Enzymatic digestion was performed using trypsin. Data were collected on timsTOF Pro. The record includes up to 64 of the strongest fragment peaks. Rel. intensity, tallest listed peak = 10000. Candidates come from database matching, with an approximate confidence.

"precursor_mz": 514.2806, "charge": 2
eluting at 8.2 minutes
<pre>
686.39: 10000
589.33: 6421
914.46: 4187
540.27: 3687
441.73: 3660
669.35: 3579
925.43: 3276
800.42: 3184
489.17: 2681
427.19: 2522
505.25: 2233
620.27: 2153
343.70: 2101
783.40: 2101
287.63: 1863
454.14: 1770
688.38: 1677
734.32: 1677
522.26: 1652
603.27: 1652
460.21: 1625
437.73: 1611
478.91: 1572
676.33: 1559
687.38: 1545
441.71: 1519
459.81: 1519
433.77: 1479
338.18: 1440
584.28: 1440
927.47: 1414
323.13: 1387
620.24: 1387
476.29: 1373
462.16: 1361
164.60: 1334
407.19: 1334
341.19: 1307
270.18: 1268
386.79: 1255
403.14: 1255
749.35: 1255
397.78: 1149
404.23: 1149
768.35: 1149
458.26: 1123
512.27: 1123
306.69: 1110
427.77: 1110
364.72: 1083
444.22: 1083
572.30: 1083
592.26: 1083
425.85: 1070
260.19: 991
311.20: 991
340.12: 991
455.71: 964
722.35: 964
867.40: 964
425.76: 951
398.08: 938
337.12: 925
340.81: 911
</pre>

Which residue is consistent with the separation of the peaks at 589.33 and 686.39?
The spacing of 97.06 matches proline (P), whose residue mass is 97.05.

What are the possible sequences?
INNPNQSIK
Conf.: firm

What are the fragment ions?
- 260.19: y2
- 343.70: y6++
- 427.19: internal PNQS
- 458.26: y4-NH3
- 540.27: internal PNQSI
- 572.30: y5-NH3
- 589.33: y5
- 669.35: y6-NH3
- 686.39: y6
- 768.35: b7
- 783.40: y7-NH3
- 800.42: y7
- 914.46: y8

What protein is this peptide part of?
Armadillo repeat containing 10 (ARMC10, A0ABI0NM64), residues 112 to 120.

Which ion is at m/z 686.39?
The peak at m/z 686.39 belongs to y6, i.e. the last 6 residues (PNQSIK), charge 1+.

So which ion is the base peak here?
m/z 686.39, ion y6, the last 6 residues (PNQSIK), charge 1+.

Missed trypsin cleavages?
None were missed.